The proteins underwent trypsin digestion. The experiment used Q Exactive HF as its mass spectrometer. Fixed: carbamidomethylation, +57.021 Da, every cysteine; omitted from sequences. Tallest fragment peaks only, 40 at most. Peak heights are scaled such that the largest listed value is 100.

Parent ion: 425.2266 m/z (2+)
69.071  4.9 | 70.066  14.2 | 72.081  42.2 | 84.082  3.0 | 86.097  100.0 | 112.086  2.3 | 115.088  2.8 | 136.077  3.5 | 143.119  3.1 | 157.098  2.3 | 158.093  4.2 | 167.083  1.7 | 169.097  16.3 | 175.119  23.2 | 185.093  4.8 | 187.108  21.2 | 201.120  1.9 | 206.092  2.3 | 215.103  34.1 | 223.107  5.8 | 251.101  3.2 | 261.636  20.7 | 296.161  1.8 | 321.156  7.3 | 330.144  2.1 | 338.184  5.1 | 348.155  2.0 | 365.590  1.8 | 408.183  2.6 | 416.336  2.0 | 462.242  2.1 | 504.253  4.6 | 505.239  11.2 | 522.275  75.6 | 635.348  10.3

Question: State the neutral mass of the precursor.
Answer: 848.439 Da. Working: subtract the proton mass 1.00728 from the m/z, then multiply by 2.

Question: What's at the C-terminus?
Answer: The residue is arginine (R).

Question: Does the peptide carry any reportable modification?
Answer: None.

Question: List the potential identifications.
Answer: VDIPSYR
How sure: highly likely

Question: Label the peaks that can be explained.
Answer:
70.066 immonium P
72.081 immonium V
86.097 immonium L/I
112.086 immonium R-17
136.077 immonium Y
157.098 internal-PS-28
158.093 y1-17
167.083 internal-PS-18
175.119 y1
185.093 internal-PS
187.108 a2
215.103 b2
223.107 internal-SY-28
251.101 internal-SY
261.636 y4^2+
321.156 y2-17
330.144 internal-PSY-18
338.184 y2
348.155 internal-PSY
408.183 y3-17
504.253 y4-18
505.239 y4-17
522.275 y4
635.348 y5

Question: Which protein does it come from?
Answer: Small ribosomal subunit protein uS4 (rpsD, Q04MZ3, Streptococcus pneumoniae), residues 127 to 133.

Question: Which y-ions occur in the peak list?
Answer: y1, y2, y4 and y5.

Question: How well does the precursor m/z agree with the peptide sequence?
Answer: The error is -0.7 ppm relative to the theoretical m/z of 425.2269.

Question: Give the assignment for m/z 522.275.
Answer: m/z 522.275 is due to y4, that is, the last 4 residues (PSYR), charge 1+.